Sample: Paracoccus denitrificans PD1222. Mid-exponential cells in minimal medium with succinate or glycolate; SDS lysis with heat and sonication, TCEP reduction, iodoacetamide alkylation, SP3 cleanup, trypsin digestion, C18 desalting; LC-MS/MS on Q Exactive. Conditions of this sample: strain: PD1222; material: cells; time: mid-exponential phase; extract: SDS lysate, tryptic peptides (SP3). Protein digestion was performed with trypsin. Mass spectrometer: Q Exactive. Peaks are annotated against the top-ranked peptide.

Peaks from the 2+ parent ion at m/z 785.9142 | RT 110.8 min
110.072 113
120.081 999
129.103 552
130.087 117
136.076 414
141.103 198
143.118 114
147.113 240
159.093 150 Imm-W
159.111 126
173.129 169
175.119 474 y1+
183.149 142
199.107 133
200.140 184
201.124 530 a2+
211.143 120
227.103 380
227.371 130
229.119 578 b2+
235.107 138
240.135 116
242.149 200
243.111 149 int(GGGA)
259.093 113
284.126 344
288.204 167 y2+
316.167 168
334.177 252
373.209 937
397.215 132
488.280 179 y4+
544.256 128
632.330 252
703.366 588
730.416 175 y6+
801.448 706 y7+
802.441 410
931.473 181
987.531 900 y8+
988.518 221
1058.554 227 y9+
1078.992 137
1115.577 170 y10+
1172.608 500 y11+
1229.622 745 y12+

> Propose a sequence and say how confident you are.
LDLGGGAWAEIEALR
Confidence: 99%
Competing matches: nothing close
Probable second peptide in the scan: VSFVASTEGGMDIEEVAASTPEK [z=3] - y1+ = 147.113, b3+ = 334.177, y3+ = 373.209, y6+ = 632.330, y7+ = 703.366, y9+ = 931.473